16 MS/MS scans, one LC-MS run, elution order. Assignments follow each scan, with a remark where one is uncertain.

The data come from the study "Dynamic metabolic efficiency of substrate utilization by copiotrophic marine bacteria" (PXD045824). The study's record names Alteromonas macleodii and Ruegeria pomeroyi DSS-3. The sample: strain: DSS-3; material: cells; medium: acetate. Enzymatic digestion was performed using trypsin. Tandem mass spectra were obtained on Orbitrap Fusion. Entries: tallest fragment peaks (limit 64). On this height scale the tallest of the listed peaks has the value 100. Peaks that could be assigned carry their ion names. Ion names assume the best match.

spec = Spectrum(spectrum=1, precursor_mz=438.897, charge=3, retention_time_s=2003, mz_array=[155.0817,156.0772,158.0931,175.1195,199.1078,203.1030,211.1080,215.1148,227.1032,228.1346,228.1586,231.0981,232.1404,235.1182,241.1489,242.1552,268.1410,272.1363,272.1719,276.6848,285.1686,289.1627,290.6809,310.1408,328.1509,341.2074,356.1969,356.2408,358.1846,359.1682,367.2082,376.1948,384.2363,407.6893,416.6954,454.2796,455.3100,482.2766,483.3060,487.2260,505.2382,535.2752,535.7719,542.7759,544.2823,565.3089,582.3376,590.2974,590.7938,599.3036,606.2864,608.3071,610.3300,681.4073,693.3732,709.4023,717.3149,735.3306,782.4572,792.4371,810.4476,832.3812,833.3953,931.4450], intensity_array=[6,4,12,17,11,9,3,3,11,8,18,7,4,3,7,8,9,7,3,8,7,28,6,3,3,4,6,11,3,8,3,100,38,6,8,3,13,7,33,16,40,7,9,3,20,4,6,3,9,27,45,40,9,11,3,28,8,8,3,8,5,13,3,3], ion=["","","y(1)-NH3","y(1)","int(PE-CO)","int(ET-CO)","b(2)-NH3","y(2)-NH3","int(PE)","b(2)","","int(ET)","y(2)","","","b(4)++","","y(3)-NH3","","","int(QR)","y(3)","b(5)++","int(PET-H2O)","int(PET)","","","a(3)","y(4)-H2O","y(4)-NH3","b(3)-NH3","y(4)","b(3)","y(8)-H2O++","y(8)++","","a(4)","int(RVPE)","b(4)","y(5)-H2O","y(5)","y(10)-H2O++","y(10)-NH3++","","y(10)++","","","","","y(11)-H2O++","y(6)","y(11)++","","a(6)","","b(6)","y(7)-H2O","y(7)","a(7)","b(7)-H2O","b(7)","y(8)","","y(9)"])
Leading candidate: VQRVPETESGGR, 0.99

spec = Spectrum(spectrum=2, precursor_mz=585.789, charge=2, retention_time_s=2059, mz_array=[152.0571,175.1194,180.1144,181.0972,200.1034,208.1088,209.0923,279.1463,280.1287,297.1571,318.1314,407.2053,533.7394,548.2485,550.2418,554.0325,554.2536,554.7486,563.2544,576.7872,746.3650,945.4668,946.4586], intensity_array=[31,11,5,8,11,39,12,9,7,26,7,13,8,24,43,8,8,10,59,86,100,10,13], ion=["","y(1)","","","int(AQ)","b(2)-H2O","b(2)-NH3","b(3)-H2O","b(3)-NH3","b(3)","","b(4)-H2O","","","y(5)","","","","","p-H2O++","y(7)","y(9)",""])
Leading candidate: QPAQPVGASC(+57.02)R, 0.99

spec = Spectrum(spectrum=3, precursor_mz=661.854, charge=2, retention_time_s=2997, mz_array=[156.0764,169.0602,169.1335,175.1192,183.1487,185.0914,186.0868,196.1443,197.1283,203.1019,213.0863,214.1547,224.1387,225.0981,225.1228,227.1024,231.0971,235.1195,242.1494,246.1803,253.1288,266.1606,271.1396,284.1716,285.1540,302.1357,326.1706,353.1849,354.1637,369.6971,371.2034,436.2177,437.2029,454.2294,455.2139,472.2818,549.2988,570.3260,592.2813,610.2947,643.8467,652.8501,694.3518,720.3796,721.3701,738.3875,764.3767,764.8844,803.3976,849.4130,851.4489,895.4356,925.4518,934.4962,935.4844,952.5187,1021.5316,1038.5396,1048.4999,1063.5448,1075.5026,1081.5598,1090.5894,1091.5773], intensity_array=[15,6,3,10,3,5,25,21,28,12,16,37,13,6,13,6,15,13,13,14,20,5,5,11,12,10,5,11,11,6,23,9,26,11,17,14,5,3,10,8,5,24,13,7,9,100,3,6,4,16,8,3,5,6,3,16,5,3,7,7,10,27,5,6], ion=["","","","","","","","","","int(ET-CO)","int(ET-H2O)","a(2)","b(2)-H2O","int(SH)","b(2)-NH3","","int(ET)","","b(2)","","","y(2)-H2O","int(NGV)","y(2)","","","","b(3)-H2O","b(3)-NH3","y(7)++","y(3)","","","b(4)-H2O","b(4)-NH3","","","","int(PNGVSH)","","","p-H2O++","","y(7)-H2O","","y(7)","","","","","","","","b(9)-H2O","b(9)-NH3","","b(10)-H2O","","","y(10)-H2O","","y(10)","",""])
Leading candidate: QIETLPNGVSHK, 0.90

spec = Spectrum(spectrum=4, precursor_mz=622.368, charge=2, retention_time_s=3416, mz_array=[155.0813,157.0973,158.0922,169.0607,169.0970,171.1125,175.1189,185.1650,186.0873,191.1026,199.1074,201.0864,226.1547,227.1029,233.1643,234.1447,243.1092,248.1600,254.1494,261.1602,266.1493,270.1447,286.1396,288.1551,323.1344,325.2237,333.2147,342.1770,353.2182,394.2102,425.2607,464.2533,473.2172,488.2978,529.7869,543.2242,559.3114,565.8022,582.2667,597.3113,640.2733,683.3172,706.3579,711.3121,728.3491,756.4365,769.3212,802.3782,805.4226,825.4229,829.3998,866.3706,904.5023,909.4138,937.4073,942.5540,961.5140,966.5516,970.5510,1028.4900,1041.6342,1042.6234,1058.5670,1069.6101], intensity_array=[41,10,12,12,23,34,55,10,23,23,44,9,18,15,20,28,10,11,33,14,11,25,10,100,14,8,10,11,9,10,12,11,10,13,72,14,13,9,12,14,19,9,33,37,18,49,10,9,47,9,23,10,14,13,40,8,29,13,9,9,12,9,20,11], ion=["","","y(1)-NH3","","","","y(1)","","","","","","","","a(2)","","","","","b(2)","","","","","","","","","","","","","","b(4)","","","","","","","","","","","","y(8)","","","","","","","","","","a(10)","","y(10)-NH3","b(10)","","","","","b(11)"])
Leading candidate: LFARPGGATVVR, 0.90
Further peaks fit a co-eluting peptide: ANPGVVNQMVSK (2+, m/z 622.33): b(2) 186.0873, y(2) 234.1447, y(3) 333.2147, y(4) 464.2533, y(6) 706.3579, y(7) 805.4226, y(9) 961.5140, y(10) 1058.5670

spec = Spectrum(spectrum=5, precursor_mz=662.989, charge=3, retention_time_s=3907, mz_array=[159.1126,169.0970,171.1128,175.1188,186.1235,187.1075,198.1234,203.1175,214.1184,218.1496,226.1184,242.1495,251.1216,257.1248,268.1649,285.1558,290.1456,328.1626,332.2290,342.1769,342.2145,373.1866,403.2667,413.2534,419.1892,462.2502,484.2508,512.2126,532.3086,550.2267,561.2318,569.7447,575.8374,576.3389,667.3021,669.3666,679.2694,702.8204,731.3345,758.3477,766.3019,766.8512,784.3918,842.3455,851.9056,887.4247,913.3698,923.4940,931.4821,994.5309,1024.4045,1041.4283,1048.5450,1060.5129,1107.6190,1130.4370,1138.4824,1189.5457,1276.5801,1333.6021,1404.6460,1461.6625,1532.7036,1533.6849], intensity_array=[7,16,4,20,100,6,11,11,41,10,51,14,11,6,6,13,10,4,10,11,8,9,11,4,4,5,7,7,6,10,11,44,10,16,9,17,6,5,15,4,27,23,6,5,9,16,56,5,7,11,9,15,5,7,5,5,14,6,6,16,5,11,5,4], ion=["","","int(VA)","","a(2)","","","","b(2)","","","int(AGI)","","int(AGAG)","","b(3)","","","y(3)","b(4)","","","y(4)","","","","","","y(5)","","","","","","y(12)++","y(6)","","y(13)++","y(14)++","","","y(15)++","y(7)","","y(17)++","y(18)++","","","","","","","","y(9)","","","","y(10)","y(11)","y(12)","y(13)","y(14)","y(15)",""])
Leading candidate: NVAGIAGAGSEEFDHEAGKK, 0.99
Further peaks fit a co-eluting peptide: VSPQFSEMEDR (2+, m/z 662.79): y(1) 175.1188, b(2) 187.1075, y(2) 290.1456, y(3) 419.1892, y(4) 550.2267, y(5) 679.2694, y(6) 766.3019, y(7) 913.3698, y(8) 1041.4283, y(9) 1138.4824

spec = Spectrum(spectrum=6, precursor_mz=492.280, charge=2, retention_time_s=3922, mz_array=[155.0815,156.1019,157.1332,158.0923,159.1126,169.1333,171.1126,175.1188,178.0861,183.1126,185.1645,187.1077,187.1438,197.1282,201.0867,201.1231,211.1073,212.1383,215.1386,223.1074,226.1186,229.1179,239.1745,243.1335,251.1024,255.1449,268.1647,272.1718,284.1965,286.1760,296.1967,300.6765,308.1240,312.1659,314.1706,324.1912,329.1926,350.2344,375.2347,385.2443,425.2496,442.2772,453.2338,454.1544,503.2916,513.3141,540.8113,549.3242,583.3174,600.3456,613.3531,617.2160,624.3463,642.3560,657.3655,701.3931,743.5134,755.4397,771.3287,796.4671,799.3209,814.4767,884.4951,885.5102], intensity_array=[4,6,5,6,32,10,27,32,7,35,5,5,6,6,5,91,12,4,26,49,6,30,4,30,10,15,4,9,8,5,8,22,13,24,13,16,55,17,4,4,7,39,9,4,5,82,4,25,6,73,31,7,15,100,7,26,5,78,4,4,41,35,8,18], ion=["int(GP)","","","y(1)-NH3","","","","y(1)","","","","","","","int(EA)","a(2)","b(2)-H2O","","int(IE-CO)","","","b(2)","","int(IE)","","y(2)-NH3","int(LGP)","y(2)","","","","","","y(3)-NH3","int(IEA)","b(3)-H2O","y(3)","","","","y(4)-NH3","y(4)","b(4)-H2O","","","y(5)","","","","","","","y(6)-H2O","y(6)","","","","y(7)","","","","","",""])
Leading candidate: EVIEALGPR, 0.99
Further peaks fit a co-eluting peptide: VALTPQSLR (2+, m/z 492.80): b(2) 171.1126, b(3) 284.1965, y(3) 375.2347, b(4) 385.2443, y(4) 503.2916, y(5) 600.3456, y(6) 701.3931, y(7) 814.4767, y(8) 885.5102

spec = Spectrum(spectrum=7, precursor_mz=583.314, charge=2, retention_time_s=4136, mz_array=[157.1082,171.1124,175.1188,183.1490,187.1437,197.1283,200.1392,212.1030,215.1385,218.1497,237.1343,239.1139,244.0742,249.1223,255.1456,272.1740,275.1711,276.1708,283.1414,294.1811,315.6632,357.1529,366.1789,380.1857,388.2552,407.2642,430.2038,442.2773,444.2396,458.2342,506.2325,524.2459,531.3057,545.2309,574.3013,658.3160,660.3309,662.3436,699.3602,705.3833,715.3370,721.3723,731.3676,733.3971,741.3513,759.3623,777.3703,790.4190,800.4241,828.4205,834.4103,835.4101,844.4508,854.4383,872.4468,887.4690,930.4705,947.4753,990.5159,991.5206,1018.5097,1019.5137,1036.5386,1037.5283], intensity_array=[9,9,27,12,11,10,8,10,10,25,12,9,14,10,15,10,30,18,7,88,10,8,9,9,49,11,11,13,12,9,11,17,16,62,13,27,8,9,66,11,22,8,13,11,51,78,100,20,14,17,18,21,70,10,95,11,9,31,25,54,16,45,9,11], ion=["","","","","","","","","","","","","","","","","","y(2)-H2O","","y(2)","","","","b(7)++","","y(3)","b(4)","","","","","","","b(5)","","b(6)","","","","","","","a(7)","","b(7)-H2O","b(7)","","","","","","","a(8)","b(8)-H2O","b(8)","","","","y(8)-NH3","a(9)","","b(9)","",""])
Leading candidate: ASRDDITLFK, 0.99
Further peaks fit a co-eluting peptide: RQFVMDLGAK (2+, m/z 582.81): y(2) 218.1497, y(3) 275.1711, y(4) 388.2552, b(4) 531.3057, b(5) 662.3436, b(6) 777.3703, b(8) 947.4753, b(9) 1018.5097

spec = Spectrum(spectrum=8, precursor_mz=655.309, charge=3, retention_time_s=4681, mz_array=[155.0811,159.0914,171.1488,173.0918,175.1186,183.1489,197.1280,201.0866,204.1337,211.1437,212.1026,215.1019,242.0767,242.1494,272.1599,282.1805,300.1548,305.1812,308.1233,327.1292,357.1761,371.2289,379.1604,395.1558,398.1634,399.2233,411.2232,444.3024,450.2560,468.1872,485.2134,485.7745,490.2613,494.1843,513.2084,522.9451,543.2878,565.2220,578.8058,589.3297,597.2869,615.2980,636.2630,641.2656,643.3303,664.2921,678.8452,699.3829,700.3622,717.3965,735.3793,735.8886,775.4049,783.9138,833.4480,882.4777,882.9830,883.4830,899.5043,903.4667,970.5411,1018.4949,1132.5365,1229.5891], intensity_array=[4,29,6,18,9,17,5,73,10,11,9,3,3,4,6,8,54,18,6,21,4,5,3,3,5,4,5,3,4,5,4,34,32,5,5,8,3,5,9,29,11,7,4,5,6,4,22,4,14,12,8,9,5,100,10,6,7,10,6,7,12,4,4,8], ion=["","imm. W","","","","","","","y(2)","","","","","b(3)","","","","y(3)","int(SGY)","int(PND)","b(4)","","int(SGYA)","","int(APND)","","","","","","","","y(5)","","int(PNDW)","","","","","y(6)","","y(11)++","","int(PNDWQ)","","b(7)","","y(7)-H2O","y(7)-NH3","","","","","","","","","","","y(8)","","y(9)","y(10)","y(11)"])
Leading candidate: AAVDSGYAPNDWQVGQTGK, 0.99
Further peaks fit a co-eluting peptide: AEVVPLAEADAPASAEIRR (3+, m/z 655.68): y(1) 175.1186, b(2) 201.0866, b(3) 300.1548, b(4) 399.2233, y(3) 444.3024, y(8) 899.5043, y(9) 970.5411

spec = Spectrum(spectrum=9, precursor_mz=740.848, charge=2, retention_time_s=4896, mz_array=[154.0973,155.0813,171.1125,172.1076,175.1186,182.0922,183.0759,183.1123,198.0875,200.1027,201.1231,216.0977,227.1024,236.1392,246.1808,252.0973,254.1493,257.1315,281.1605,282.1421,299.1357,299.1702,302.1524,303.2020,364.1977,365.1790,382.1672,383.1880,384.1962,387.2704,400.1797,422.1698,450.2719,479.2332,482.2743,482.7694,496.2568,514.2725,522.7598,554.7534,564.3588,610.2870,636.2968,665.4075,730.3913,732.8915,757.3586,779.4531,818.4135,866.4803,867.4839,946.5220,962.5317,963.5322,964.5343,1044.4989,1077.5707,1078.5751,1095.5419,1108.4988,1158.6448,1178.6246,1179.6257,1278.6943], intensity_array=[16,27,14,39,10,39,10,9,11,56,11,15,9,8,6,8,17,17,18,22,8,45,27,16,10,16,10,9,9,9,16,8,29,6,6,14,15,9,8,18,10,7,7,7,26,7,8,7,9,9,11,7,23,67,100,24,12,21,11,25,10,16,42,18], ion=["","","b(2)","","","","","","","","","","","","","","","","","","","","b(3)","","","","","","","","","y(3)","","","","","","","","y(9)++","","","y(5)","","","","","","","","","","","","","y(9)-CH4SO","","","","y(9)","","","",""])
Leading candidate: GLMAPEVM(+15.99)TLC(+57.02)DK, 0.90

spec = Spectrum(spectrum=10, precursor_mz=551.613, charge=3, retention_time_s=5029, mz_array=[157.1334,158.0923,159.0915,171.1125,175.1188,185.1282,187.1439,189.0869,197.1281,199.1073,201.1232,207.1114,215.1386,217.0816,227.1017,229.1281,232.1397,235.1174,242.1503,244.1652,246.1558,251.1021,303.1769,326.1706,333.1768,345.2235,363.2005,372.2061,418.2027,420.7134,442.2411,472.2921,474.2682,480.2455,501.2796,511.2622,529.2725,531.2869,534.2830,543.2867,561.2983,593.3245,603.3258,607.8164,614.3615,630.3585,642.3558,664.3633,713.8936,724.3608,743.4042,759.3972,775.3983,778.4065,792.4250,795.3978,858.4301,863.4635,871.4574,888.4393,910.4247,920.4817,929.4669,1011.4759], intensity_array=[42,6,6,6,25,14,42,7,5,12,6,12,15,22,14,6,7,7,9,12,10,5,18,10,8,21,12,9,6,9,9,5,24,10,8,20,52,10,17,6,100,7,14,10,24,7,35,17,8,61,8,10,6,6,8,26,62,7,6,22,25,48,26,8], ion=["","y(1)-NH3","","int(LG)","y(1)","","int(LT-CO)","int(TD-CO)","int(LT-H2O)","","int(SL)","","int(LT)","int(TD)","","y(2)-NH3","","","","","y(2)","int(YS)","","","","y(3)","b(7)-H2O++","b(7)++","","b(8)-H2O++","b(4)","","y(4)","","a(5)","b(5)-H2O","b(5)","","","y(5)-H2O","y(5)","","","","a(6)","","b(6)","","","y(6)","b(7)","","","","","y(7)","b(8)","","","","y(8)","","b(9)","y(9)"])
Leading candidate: RDLGSLTDAYSEVAR, 0.99

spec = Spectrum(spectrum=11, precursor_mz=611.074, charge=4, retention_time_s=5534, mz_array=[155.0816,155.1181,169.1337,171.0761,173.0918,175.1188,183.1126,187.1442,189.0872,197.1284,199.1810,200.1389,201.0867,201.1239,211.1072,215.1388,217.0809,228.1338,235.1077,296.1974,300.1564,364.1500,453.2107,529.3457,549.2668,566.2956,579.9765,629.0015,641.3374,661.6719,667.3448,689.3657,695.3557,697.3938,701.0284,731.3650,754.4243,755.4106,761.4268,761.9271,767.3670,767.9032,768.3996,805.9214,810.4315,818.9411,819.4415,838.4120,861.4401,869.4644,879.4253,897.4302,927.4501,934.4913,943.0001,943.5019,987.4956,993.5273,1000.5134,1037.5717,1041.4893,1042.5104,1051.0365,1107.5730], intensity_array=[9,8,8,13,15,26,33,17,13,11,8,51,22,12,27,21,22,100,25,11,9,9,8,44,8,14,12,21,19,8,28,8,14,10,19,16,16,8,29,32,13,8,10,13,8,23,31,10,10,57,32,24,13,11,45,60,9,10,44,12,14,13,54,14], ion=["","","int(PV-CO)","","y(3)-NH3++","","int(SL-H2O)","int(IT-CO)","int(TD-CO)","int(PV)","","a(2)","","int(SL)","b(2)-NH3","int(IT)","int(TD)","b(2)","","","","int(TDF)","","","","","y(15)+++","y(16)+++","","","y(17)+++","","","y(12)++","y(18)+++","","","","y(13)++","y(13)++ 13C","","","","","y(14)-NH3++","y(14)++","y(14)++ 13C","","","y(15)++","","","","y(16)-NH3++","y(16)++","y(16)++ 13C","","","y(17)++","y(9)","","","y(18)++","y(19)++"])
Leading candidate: INITDFTDQSLRPVPRPENTK, 0.90

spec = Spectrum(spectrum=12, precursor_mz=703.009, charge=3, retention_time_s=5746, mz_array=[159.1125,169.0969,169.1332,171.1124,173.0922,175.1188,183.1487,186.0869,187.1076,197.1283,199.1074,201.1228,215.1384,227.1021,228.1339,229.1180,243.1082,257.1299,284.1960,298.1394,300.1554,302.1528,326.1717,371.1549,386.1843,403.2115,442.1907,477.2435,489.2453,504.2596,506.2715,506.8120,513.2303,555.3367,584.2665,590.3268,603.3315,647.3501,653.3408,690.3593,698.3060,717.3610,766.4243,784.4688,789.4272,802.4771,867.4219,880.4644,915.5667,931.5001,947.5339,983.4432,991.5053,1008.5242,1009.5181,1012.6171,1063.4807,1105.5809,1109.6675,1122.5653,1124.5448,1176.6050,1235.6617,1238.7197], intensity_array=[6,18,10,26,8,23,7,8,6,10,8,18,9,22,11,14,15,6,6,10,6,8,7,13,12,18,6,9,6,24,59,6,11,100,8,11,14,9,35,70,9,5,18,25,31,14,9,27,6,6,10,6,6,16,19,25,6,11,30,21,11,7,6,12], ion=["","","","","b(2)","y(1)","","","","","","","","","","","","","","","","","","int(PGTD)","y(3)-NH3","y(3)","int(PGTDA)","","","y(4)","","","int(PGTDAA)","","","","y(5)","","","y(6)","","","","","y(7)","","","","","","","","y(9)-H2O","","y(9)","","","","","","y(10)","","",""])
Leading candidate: TAPGTDAAANLDGYVSVTPMR, 0.90
Further peaks fit a co-eluting peptide: VALNQNLFPAYR (2+, m/z 703.38): b(2) 171.1124, b(3) 284.1960, y(4) 506.2715, y(5) 653.3408, y(6) 766.4243, y(7) 880.4644, y(8) 1008.5242, y(9) 1122.5653

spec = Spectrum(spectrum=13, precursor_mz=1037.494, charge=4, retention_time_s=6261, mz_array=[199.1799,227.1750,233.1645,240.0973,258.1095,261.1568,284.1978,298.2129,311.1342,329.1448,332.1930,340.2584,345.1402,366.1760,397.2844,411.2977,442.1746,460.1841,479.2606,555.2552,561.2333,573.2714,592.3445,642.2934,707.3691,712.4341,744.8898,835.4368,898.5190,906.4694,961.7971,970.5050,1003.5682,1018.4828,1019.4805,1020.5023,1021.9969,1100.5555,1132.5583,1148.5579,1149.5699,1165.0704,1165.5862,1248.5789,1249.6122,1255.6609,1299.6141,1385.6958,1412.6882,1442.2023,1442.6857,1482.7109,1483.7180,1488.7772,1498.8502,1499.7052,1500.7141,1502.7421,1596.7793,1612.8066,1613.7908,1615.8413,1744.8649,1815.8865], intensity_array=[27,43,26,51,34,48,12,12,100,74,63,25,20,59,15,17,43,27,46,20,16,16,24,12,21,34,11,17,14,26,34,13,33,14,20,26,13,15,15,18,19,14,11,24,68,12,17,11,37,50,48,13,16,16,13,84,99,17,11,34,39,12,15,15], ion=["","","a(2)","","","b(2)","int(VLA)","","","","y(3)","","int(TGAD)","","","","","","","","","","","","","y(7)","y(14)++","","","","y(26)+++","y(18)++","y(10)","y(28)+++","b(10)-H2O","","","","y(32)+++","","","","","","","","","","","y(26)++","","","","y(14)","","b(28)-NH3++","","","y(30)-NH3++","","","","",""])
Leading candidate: IFTGADFEGVGGLPC(+57.02)GWQVTDKHGEPMQEPGHPVLAQGK, 0.60

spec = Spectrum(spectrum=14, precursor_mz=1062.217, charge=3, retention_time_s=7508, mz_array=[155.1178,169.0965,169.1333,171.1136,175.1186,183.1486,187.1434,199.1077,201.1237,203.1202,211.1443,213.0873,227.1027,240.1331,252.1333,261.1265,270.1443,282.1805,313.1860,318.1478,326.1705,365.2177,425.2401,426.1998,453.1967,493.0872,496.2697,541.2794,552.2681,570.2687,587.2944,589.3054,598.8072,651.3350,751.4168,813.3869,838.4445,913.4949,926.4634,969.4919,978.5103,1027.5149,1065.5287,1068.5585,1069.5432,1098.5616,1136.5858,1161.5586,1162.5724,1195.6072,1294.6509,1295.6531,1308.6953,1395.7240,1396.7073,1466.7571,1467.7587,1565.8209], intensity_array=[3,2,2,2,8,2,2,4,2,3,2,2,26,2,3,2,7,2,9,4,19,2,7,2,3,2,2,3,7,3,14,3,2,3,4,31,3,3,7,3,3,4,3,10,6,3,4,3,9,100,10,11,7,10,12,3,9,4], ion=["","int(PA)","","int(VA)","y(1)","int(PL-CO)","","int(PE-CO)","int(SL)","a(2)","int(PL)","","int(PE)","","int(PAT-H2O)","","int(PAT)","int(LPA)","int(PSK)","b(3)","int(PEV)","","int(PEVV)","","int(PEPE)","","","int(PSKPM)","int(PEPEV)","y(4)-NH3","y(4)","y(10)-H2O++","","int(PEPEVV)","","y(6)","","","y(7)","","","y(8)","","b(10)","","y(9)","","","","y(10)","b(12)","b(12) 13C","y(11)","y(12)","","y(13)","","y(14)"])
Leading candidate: VMSPSKPMPLPEPEVVASLPATLPEPWER, 0.99

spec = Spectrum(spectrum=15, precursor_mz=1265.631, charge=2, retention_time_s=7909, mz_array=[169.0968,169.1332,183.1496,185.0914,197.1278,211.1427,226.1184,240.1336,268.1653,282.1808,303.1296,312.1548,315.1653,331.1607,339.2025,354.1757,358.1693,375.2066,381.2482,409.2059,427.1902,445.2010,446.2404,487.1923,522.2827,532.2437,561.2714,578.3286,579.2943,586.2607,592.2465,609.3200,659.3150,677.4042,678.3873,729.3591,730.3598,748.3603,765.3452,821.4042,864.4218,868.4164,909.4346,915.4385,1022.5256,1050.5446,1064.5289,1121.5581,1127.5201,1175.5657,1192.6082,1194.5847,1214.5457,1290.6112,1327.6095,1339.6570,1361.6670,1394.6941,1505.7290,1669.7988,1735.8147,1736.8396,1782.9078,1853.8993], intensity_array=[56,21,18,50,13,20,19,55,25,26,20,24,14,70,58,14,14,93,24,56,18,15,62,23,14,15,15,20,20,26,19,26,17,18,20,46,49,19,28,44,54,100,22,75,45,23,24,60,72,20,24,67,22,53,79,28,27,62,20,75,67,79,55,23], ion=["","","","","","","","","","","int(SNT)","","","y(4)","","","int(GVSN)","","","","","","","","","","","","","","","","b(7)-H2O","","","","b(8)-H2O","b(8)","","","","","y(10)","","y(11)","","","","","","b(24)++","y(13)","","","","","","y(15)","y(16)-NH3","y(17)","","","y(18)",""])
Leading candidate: FGVSNTAALFQSLGDIGGEHVVPSAG, 0.90

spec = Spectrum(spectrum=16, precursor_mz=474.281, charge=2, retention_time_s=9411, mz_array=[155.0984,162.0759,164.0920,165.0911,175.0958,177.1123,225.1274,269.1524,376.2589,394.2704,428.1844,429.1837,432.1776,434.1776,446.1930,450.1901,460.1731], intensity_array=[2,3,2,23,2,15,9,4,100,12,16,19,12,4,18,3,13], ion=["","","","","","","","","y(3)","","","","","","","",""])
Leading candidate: VVFPEKTK, 0.60